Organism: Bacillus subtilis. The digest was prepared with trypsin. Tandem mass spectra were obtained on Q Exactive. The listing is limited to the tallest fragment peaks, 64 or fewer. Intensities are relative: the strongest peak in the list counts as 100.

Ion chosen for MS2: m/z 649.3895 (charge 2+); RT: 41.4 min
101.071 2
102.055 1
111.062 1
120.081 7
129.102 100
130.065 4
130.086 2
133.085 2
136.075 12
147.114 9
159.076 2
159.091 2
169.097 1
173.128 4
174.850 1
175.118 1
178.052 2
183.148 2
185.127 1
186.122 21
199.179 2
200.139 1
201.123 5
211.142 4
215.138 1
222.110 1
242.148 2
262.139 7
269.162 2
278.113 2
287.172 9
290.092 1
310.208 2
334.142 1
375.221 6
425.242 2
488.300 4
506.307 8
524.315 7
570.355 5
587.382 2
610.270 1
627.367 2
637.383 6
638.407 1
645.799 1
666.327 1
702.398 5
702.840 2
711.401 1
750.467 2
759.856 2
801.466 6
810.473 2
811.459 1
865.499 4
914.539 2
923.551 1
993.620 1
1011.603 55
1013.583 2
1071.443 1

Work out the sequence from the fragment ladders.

The 2+ precursor at m/z 649.3895 corresponds to a neutral mass of 1296.764 Da.

y series, read from the C-terminus, beginning at water plus a proton (19.018):
y1 147.114: +128.096 = K
y2 262.139: +115.025 = D
y3 375.221: +113.082 = L/I
y4 488.300: +113.079 = L/I
y5 587.382: +99.082 = V
y6 702.398: +115.016 = D
y7 801.466: +99.068 = V
y8 914.539: +113.073 = L/I
y9 1011.603: +97.064 = P
End of the y ladder to MH+: 286.17 = an unresolved gap

Reading from the N-terminal end, the b series starts at a proton (1.007):
b2 159.076: +158.069 = possibly A + S, or G + T (order not shown)
b3 287.172: +128.096 = K
b ion 711.401: +424.229 = an unresolved gap
b ion 810.473: +99.072 = V
b ion 923.551: +113.078 = L/I
From the last b ion to the whole peptide (MH+ - H2O): 356.21 = an unresolved gap

Sequence with mass gaps: (158.069 Da)KPLVDVLLDK. Any L could be I.

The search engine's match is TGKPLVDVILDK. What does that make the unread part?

158.069 = TG (calculated 158.069)
Peptide mass: 1296.765 Da (calculated).

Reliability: 0.99
Peaks accounted for: 129.102 [y1-H2O], 1011.603 [y9], 147.114 [y1], 287.172 [b3], 506.307 [y9++], 262.139 [y2], 801.466 [y7], 375.221 [y3], 702.398 [y6], 570.355 [y10++], 488.300 [y4], 587.382 [y5], 130.086 [y1-NH3], 159.076 [b2], 914.539 [y8], 269.162 [b3-H2O], 810.473 [b8], 923.551 [b9], 711.401 [b7]